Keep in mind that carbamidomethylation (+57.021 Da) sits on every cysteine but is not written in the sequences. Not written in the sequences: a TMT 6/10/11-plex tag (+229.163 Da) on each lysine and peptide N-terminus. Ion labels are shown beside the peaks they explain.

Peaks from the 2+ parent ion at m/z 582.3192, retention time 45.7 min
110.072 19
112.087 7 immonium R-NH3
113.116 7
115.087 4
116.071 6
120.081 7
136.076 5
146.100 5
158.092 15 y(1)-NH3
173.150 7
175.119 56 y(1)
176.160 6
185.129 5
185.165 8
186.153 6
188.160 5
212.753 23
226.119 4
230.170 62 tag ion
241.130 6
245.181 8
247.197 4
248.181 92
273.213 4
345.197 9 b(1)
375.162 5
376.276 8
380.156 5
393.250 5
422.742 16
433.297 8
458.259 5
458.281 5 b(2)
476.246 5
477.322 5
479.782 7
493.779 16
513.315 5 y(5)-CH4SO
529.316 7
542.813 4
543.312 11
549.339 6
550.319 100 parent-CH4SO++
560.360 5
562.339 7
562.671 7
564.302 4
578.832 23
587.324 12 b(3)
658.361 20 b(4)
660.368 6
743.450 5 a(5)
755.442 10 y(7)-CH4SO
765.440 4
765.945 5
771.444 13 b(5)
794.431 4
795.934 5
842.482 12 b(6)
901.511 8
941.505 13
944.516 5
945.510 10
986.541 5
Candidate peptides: {"DLEALAM[+15.9949]R": "firm"}
PTMs: oxidation on M7; Theoretical neutral mass: 1162.6219 Da; Mass error: +1.7 ppm; Matched intensity: 42%; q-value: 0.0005; Neutral mass: 1162.624 Da; Order taken from the database: none

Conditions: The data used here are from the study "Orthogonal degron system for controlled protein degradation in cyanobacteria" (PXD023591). In terms of species, the sample is from Synechococcus elongatus PCC 7942 = FACHB-805. Recorded for this sample: strain: PCC 7942; method: TMT labelling, nanoLC-MS/MS Q Exactive HF-X, HCD DDA; mixed conditions: uninduced, 2 h induced, 4 h induced degron system (3 replicates each). The enzyme used for digestion was trypsin.